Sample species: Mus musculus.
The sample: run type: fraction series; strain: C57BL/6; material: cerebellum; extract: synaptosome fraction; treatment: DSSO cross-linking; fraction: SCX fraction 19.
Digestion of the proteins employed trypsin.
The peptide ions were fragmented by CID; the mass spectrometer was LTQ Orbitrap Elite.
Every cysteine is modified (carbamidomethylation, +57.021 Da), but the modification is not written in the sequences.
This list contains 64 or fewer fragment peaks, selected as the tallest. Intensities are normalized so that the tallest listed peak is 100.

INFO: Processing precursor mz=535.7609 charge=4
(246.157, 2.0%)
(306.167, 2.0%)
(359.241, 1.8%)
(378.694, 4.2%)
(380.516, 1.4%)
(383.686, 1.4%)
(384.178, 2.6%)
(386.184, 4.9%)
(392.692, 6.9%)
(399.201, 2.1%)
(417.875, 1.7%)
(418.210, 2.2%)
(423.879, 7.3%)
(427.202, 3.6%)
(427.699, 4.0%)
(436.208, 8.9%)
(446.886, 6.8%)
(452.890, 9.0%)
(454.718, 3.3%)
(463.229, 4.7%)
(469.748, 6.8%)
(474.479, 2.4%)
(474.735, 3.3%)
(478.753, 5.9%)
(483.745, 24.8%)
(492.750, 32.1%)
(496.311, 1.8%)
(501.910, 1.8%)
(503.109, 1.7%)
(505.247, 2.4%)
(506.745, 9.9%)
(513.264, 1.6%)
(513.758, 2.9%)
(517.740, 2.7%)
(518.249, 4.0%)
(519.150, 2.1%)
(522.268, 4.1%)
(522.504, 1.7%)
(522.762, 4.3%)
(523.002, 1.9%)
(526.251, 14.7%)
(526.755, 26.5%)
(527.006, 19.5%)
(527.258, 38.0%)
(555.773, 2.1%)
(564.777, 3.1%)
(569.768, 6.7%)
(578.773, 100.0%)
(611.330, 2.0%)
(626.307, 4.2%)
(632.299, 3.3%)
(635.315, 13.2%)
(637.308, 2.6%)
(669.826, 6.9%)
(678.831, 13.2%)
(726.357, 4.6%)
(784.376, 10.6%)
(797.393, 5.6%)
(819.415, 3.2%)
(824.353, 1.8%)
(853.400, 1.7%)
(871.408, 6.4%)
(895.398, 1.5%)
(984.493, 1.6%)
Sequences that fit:
1. NLHQSGFSLSGSQADDHIAR	99%
Modified residues: none
Calculated mass: 2139.0093 Da
Protein: Dihydropyrimidinase-related protein 4 (Dpysl4, O35098)
Protein positions: 533-552
Ion assignments: 246.157 -> y2, 306.167 -> y5^2, 359.241 -> y3, 383.686 -> b7-18^2, 384.178 -> b7-17^2, 386.184 -> y11^3, 392.692 -> b7^2, 399.201 -> y7^2, 423.879 -> y12^3, 427.202 -> b8-18^2, 427.699 -> b8-17^2, 436.208 -> b8^2, 452.890 -> y13^3, 454.718 -> y8-17^2, 463.229 -> y8^2, 483.745 -> b9-18^2, 492.750 -> b9^2, 501.910 -> y14^3, 506.745 -> y9^2, 526.251 -> y10-18^2, 527.258 -> b10-18^2, 555.773 -> b11-18^2, 564.777 -> b11^2, 569.768 -> y11-18^2, 578.773 -> y11^2, 611.330 -> y5, 626.307 -> y12-18^2, 632.299 -> b18^3, 635.315 -> y12^2, 637.308 -> b6, 669.826 -> y13-18^2, 678.831 -> y13^2, 726.357 -> y6, 784.376 -> b7, 797.393 -> y7, 853.400 -> b8-18, 871.408 -> b8, 984.493 -> b9